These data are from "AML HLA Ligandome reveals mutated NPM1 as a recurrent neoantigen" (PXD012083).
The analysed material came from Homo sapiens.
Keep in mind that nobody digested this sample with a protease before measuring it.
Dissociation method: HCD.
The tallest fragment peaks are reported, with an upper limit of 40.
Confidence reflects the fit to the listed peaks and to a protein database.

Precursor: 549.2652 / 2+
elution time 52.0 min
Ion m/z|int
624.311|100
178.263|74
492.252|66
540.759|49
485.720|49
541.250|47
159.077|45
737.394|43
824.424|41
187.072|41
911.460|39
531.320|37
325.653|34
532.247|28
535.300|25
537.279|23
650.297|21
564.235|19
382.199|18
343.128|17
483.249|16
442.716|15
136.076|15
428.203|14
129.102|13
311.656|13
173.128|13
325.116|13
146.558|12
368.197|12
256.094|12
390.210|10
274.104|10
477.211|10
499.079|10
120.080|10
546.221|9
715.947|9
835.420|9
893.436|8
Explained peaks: 390.210 y3, 537.279 y4, 624.311 y5, 737.394 y6, 824.424 y7, 911.460 y8, 187.072 b2, 274.104 b3, 256.094 b3-H2O, 343.128 b4-H2O, 159.077 a2, 120.080 imm F
Possible sequences:
1. DASSLSFNTR [99%]
Molecular formula: C45H72N14O18; Mass error: +0.9 ppm; Explained intensity: 37%; Backbone bonds with an ion: 6 of 9; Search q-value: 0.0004